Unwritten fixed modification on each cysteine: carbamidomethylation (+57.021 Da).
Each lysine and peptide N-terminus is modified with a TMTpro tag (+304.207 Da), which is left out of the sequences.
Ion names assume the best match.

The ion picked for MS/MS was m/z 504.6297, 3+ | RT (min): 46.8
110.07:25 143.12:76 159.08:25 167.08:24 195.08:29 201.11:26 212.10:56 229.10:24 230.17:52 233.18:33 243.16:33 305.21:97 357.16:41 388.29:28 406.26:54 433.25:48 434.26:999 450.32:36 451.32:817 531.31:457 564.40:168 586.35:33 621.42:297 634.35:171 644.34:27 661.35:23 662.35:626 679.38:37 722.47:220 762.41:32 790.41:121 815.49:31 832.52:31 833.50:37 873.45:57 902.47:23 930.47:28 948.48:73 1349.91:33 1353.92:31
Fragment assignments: 451.32: y1, 564.40: y2, 621.42: y3, 722.47: y4, 434.26: b1, 531.31: b2, 662.35: b3, 790.41: b4, 948.48: b6, 832.52: y5-H2O, 833.50: y5-NH3, 644.34: b3-H2O, 873.45: b5-H2O, 930.47: b6-H2O, 406.26: a1, 634.35: a3, 762.41: a4, 159.08: int(TG), 201.11: int(PM-CO), 229.10: int(PM), 357.16: int(PMQ), 305.21: cleaved tag
Putative peptide: EPMQTGIK
Probability correct: 99%
Calculated mass: 1510.8674 Da; Mass error: -0.1 ppm; Bonds covered: 7 of 7; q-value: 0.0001; Observed mass: 1510.867 Da; Residues the ladder does not order: none

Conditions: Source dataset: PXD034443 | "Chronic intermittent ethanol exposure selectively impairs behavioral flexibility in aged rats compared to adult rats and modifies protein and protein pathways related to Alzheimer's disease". Sample organism: Rattus norvegicus. Sample conditions: material: hippocampus; time: aged (70 weeks old at start); tmt mix: ethanol gavage and water gavage rats; fraction: 3. Enzymatic digestion was performed using trypsin. The data come from Q Exactive HF.